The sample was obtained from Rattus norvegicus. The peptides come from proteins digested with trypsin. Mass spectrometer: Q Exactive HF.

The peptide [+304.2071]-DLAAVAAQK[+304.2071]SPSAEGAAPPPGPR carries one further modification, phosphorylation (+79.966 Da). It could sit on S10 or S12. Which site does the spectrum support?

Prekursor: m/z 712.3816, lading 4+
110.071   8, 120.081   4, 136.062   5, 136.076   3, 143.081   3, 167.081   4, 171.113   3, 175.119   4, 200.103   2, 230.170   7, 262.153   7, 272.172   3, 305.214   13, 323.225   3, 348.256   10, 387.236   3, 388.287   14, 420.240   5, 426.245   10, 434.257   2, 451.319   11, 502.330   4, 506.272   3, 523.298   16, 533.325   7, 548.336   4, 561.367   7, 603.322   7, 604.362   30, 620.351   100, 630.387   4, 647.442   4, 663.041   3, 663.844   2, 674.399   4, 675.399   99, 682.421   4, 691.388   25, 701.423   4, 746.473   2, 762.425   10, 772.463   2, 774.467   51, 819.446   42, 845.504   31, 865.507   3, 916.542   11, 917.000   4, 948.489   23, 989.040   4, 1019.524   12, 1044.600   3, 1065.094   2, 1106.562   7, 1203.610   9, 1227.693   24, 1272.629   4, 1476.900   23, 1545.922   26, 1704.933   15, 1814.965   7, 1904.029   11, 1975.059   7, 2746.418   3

Evidence: y12 at 1106.562 and y13 at 1203.610. Fits S10. Does not fit S12. Site: S10. Peptide: [+304.2071]-DLAAVAAQK[+304.2071]S[+79.9663]PSAEGAAPPPGPR.

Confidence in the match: 99%
Interpreted peaks:
* 143.081 = int AA
* 171.113 = int AV
* 175.119 = y1
* 200.103 = int AQ
* 262.153 = y5²⁺
* 272.172 = y2
* 305.214 = intact tag
* 420.240 = b1
* 426.245 = y4
* 506.272 = y5-NH3
* 523.298 = y5
* 533.325 = b2
* 561.367 = int QK[+304.2071]
* 603.322 = y6-NH3
* 604.362 = b3
* 620.351 = y6
* 675.399 = b4
* 691.388 = y7
* 746.473 = a5
* 762.425 = y8
* 774.467 = b5
* 819.446 = y9
* 845.504 = b6
* 865.507 = b12-H3PO4²⁺
* 916.542 = b7
* 917.000 = y16-H3PO4²⁺
* 948.489 = y10
* 1019.524 = y11
* 1044.600 = b8
* 1065.094 = b17-H3PO4²⁺
* 1106.562 = y12
* 1203.610 = y13
* 1272.629 = y14-H3PO4
* 1476.900 = b9
* 1545.922 = b10-H3PO4
* 1704.933 = y15-H3PO4
* 1904.029 = y17-H3PO4
* 1975.059 = y18-H3PO4